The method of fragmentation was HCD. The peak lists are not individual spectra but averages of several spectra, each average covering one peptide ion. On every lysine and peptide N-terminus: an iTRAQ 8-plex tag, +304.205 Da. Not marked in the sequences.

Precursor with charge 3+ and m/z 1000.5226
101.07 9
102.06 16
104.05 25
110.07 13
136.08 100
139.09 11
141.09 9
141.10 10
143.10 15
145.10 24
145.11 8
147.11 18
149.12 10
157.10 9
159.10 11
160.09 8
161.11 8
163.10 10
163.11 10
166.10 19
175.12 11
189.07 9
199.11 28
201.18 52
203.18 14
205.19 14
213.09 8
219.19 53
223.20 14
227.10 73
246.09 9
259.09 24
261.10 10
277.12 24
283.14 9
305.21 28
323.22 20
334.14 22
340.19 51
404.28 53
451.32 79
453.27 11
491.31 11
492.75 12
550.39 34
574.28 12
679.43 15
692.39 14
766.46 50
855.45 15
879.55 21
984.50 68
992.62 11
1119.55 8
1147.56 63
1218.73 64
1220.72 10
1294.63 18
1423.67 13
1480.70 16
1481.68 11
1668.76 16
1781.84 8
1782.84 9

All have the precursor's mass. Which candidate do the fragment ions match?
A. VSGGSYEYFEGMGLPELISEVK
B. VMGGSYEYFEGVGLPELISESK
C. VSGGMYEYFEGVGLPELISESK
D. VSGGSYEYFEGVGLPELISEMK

The answer is A, VSGGSYEYFEGMGLPELISEVK.

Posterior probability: 0.99
Assignments:
  451.32 y_1
  550.39 y_2
  679.43 y_3
  766.46 y_4
  879.55 y_5
  992.62 y_6
  1218.73 y_8
  404.28 b_1
  491.31 b_2
  692.39 b_5
  855.45 b_6
  984.50 b_7
  1147.56 b_8
  1294.63 b_9
  1423.67 b_10
  1480.70 b_11
  1668.76 b_13
  1781.84 b_14
  1119.55 a_8
  189.07 GM internal
  199.11 PE-CO internal
  227.10 PE internal
  246.09 GMG internal
  277.12 FE internal
  334.14 FEG internal
  340.19 LPE internal
  453.27 LPEL internal
  102.06 imm(E)
  104.05 imm(M)
  136.08 imm(Y)
  305.21 cleaved tag
  1481.68 b_11 13C
  1782.84 b_14 13C